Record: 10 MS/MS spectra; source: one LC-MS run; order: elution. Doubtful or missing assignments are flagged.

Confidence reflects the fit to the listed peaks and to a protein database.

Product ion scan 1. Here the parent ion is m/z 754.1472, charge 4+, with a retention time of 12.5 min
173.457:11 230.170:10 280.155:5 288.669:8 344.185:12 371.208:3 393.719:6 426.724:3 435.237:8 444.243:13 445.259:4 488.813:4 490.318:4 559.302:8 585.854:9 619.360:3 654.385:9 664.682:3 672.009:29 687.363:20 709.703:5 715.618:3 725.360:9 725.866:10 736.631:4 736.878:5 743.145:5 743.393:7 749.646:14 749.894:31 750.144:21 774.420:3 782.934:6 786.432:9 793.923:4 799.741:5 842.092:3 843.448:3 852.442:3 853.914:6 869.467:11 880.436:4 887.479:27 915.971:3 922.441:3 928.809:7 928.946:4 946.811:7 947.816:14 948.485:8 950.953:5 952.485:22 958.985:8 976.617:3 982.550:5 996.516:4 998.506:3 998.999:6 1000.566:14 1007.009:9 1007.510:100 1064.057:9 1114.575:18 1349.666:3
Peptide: (tmt)-SQNQVTIPSQDQEHGHK(tmt)ENK(tmt) + a sodium ion in place of a proton (+21.982 Da) (site open)
Confidence: fairly high, 90%
What each peak is: whole tag (230.170), b2 (445.259), y4++ (488.813), y2 (490.318), b3 (559.302), y6++ (585.854), y3 (619.360), y7++ (654.385), y13+++ (672.009), b4 (687.363), y14+++ (709.703), y15+++ (743.393), parent-H2O++++ (749.646), parent-NH3++++ (749.894), parent-NH3++++ 13C (750.144), y9-NH3++ (774.420), y9++ (782.934), b5 (786.432), b18+++ (842.092), b6-H2O (869.467), b6 (887.479), b14++ (922.441), b15++ (950.953), y12++ (958.985), y4 (976.617), b7-H2O (982.550), y13-H2O++ (998.506), y13-NH3++ (998.999), b7 (1000.566), y13++ (1007.510), y14++ (1064.057), y15++ (1114.575)

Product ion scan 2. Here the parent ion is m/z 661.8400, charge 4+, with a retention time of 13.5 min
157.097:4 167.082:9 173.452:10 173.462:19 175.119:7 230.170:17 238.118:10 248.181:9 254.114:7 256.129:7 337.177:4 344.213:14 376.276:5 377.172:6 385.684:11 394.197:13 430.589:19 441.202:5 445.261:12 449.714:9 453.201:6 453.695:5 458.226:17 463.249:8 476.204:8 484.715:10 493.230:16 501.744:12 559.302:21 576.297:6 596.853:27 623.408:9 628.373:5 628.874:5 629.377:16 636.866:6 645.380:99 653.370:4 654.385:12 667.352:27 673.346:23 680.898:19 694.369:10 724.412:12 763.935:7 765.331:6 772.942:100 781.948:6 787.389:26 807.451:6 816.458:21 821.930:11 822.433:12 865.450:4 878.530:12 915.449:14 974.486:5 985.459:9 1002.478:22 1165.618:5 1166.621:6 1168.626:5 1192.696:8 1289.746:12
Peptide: (tmt)-NTNNNQSPSAPPAK(tmt)PPS(ph)TQR
Confidence: medium, 80%
Could also be: (tmt)-NTNNNQSPSAPPAK(tmt)PPST(ph)QR - very low, 15%
The peaks do not settle the modification site.
What each peak is, taking the likeliest candidate: y1 (175.119), whole tag (230.170), internal PSA-H2O (238.118), internal PSA (256.129), b1 (344.213), b2 (445.261), y10+++ (463.249), b3 (559.302), y9-H3PO4++ (596.853), internal PPAK(tmt) (623.408), y10-H3PO4++ (645.380), y6-H3PO4 (667.352), b4 (673.346), y11-H3PO4++ (680.898), y10++ (694.369), y12-H3PO4++ (724.412), y6 (765.331), y13-H3PO4++ (772.942), b5 (787.389), y14-H3PO4++ (816.458), y13++ (821.930), y13++ 13C (822.433), y14++ (865.450), b6 (915.449), a7 (974.486), b7-NH3 (985.459), b7 (1002.478), y9-H3PO4 (1192.696), y10-H3PO4 (1289.746)

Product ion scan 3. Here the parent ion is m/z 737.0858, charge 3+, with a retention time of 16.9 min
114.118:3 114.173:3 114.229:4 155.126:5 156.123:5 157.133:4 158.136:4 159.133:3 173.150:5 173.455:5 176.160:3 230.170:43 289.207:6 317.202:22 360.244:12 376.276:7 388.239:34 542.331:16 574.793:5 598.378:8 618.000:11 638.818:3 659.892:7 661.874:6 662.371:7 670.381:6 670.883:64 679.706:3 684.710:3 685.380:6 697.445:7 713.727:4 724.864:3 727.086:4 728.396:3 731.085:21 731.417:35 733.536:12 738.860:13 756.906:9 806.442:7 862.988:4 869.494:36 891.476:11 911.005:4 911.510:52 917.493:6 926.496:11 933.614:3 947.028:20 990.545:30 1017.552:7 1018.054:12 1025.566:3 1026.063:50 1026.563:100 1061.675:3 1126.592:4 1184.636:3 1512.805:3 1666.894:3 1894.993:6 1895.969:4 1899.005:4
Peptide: (tmt)-SAPIVGDQEQAEK(tmt)K(tmt) with a sodium ion in place of a proton (+21.982 Da) (unlocalised)
Confidence: fairly high, 90%
What each peak is: whole tag (230.170), a1 (289.207), b1 (317.202), a2 (360.244), y1 (376.276), b2 (388.239), b4 (598.378), y7-H2O++ (661.874), y7-NH3++ (662.371), y7++ (670.883), b5 (697.445), y8++ (728.396), parent-H2O+++ (731.085), parent-NH3+++ (731.417), y2 (733.536), y9++ (756.906), y10++ (806.442), y11++ (862.988), b7 (869.494), y12++ (911.510), b13++ (917.493), y4 (933.614), y13++ (947.028), y5 (1061.675), y9 (1512.805)

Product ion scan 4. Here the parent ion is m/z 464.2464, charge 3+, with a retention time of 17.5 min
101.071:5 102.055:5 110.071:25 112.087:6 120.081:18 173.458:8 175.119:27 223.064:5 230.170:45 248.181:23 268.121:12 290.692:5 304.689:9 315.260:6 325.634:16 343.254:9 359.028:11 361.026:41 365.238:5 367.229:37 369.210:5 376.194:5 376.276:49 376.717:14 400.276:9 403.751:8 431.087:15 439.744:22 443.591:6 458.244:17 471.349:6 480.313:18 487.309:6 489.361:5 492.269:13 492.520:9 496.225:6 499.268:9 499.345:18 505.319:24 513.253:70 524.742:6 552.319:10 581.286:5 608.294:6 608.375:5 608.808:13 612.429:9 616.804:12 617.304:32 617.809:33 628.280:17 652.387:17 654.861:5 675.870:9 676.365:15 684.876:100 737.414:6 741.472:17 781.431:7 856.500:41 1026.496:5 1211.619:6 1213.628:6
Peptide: (tmt)-LGVIEDHSNR plus a sodium ion in place of a proton (+21.982 Da), site not determined
Confidence: fairly high, 90%
What each peak is: E immonium (102.055), H immonium (110.071), R-NH3 immonium (112.087), y1 (175.119), whole tag (230.170), a1 (315.260), y5++ (325.634), b1 (343.254), y3 (376.194), b2 (400.276), parent-H2O+++ (458.244), a3 (471.349), b7-H2O++ (499.268), b3 (499.345), y4 (513.253), y9++ (524.742), b9++ (608.808), b4 (612.429), b5 (741.472)

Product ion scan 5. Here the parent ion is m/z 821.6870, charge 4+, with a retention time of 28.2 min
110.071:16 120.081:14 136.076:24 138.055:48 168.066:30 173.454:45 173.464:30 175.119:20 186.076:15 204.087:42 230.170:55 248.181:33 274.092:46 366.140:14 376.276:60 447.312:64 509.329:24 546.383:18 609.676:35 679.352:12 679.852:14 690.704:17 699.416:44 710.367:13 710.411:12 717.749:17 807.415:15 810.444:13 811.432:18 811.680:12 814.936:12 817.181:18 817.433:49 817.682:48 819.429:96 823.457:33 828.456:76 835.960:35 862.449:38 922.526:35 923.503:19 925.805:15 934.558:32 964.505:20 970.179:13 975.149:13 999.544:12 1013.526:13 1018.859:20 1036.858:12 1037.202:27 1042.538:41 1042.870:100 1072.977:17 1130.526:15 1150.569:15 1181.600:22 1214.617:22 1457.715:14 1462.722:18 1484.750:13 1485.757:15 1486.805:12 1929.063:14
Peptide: (tmt)-YVW(diox)LVYEQDRPLK(tmt)C(cam)DEPILSNR
Confidence: fairly high, 85%
What each peak is: Y immonium (136.076), y1 (175.119), whole tag (230.170), y13+++ (609.676), y15+++ (690.704), y6 (699.416), b3 (710.367), b10++ (807.415), y7-H2O (810.444), y7-NH3 (811.432), parent-H2O++++ (817.181), parent-NH3++++ (817.433), parent-NH3++++ 13C (817.682), b15+++ (819.429), b4 (823.457), y7 (828.456), y12++ (835.960), b16+++ (862.449), b5 (922.526), y21+++ (964.505), b19+++ (970.179), b21+++ (1037.202), y17++ (1181.600), b9 (1457.715)

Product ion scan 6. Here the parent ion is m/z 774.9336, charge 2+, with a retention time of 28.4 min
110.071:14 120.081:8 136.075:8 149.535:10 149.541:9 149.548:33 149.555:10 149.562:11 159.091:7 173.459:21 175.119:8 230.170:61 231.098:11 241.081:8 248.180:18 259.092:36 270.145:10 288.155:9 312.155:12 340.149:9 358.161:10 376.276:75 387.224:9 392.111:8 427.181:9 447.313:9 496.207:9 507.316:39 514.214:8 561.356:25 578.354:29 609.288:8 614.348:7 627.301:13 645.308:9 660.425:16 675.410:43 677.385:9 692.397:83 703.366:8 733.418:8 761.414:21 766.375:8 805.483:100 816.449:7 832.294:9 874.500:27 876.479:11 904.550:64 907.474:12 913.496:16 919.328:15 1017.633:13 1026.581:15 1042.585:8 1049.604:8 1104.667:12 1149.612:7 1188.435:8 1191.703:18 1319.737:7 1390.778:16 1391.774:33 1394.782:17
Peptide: EEVSSLVINAMK(tmt)
Confidence: high, 99%
What each peak is: whole tag (230.170), a2 (231.098), b2-H2O (241.081), b2 (259.092), internal SSL-H2O (270.145), internal SSL (288.155), b3-H2O (340.149), b3 (358.161), y1 (376.276), internal VSSL (387.224), b4-H2O (427.181), y2 (507.316), b5-H2O (514.214), y3 (578.354), b6-H2O (627.301), b6 (645.308), y4 (692.397), y5 (805.483), y6 (904.550), y7 (1017.633), y8 (1104.667), y9 (1191.703)

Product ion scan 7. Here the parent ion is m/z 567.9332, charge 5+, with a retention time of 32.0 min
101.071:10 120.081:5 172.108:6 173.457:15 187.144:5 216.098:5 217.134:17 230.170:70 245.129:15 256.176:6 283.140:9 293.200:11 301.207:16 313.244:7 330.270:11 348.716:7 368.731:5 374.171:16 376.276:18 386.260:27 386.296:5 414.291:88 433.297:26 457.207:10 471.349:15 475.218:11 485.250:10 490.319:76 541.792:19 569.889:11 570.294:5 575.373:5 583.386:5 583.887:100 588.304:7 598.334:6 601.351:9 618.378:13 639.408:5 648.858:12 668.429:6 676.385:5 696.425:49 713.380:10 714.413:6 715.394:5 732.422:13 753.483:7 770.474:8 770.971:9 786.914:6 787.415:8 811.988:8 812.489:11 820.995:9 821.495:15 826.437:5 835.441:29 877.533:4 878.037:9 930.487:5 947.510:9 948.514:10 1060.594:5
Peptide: no peptide assigned

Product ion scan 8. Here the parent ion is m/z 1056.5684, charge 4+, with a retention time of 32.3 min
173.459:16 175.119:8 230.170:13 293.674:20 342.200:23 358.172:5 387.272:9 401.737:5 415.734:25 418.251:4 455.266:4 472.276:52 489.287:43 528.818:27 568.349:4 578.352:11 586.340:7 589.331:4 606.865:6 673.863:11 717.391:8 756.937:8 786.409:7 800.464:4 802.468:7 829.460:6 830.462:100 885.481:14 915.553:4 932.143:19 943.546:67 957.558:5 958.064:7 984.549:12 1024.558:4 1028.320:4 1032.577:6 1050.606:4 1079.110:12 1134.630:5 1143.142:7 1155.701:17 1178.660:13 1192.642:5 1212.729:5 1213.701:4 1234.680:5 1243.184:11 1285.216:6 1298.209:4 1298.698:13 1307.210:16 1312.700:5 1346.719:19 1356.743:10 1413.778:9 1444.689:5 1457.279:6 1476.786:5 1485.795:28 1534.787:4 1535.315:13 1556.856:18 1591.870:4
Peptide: (tmt)-TSAPPFILVGSNVQEAQGWK(tmt)PLPGHAVVS(ph)QSDVLR
Confidence: high, 98%
What each peak is: y1 (175.119), whole tag (230.170), internal VGSN (358.172), y3 (387.272), b2 (418.251), internal PPFI (455.266), b3 (489.287), internal PPFIL (568.349), b4 (586.340), y5 (589.331), y13-H3PO4++ (673.863), y6 (717.391), y7-H3PO4 (786.409), a6 (802.468), b6 (830.462), y8-H3PO4 (885.481), a7 (915.553), b7 (943.546), y16-H3PO4++ (957.558), y16-H3PO4++ 13C (958.064), y9-H3PO4 (984.549), y17-H3PO4++ (1050.606), y18-H3PO4++ (1079.110), y19-H3PO4++ (1143.142), b9 (1155.701), y20-H3PO4++ (1178.660), y11-H3PO4 (1192.642), b10 (1212.729), y21-H3PO4++ (1243.184), b20++ (1285.216), y22-H3PO4++ (1307.210), b33+++ (1312.700), y13-H3PO4 (1346.719), y23-H3PO4++ (1356.743), y13 (1444.689), y25-H3PO4++ (1457.279), y26-H3PO4++ (1485.795), y26++ (1534.787), y27-H3PO4++ (1535.315), y15-H3PO4 (1556.856), y28-H3PO4++ (1591.870)

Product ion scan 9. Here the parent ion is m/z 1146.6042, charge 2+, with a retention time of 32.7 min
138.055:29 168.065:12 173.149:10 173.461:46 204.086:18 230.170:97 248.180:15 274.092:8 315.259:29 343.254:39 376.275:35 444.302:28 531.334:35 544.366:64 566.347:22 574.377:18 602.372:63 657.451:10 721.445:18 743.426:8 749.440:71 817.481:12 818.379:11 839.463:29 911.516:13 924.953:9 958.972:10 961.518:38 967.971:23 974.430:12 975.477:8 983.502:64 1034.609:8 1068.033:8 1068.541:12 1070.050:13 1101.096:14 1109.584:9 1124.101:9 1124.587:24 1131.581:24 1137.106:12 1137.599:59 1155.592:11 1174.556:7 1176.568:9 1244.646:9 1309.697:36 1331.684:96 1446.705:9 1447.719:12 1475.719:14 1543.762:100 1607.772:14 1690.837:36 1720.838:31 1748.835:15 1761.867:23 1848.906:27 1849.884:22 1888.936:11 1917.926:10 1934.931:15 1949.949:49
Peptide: (tmt)-LTSAFPDSLYEC(cam)LPAK(tmt) with a sodium ion in place of a proton (+21.982 Da) (unlocalised)
Confidence: fairly high, 90%
What each peak is: whole tag (230.170), a1 (315.259), b1 (343.254), y1 (376.275), b2 (444.302), b3 (531.334), y3 (544.366), a4 (574.377), b4 (602.372), y4 (657.451), a5 (721.445), b5 (749.440), y5 (817.481), y14++ (924.953), b7 (961.518), y15++ (975.477), parent-H2O++ (1137.599), y8 (1244.646), y9 (1331.684), y10 (1446.705), a11 (1447.719), b11 (1475.719), y11 (1543.762), y12 (1690.837), a13 (1720.838), b13 (1748.835), y13 (1761.867), y14 (1848.906), y15 (1949.949)

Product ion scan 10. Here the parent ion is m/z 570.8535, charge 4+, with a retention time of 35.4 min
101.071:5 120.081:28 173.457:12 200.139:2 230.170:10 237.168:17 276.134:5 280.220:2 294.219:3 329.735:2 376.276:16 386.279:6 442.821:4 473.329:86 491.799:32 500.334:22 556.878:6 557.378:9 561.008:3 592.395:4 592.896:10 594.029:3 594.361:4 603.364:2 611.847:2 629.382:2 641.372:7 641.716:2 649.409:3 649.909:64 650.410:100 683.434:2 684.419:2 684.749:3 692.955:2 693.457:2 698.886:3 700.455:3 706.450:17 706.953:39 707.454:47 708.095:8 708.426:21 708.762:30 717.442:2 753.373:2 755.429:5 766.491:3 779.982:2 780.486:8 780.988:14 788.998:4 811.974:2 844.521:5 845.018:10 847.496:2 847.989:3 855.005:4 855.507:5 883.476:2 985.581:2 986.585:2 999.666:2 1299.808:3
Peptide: none found

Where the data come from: Biological source: Homo sapiens. Experimental condition: material: sperm from semen; clinical group: normal. Proteolytic enzyme: trypsin. Acquisition: HCD on Orbitrap Fusion.